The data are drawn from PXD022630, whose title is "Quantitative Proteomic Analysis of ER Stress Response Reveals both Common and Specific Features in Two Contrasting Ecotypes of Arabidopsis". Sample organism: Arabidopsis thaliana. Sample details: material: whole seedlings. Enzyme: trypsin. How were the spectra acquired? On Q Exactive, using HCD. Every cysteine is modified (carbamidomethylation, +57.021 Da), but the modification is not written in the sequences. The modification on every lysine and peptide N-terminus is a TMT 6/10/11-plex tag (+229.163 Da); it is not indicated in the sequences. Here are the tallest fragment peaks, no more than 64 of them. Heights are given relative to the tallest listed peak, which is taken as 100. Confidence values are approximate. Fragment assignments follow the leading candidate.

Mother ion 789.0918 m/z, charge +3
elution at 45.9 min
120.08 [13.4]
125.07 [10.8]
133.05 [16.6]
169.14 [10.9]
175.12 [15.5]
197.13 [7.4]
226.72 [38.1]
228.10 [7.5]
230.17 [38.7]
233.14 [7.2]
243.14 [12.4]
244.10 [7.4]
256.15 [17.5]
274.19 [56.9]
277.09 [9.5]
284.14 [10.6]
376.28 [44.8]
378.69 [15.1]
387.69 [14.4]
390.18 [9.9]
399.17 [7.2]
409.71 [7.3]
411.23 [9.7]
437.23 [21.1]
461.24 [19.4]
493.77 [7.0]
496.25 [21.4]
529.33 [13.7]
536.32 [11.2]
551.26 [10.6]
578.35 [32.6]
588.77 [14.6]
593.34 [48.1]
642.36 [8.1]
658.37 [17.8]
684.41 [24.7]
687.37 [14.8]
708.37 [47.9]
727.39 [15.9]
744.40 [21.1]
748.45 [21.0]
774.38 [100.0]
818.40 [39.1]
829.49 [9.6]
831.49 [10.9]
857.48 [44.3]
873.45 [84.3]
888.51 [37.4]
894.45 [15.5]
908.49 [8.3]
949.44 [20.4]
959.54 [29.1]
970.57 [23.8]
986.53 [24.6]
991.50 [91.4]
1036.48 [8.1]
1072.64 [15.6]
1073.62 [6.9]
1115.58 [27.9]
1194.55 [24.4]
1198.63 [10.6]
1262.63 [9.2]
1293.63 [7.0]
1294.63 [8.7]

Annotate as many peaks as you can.
120.08,Imm-F
133.05,Imm-C(cam)
175.12,y1+
230.17,intact tag
274.19,y2+
411.23,internal PVVD
529.33,b3+
658.37,b4+
684.41,y6+
818.40,b5+
831.49,y7+
888.51,y8+
949.44,b6+
959.54,y9+
1036.48,b7+
1072.64,y10+
1073.62,y10+ 13C
1194.55,b9+
1293.63,b10+
1294.63,b10+ 13C

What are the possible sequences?
#1 GLEECMSTGVLAGFPVVDVR - 0.99
Looks chimeric with: ACPTDVLEM(+15.99)IPWDGCK (3+, m/z 789.40): y1+ 376.28, b2+ 461.24, y2+ 536.32, y3+ 593.34, y4+ 708.37, b5+ 774.38, b6+ 873.45, y5+ 894.45, b7+ 986.53, y6+ 991.50, b8+ 1115.58, b9+ 1262.63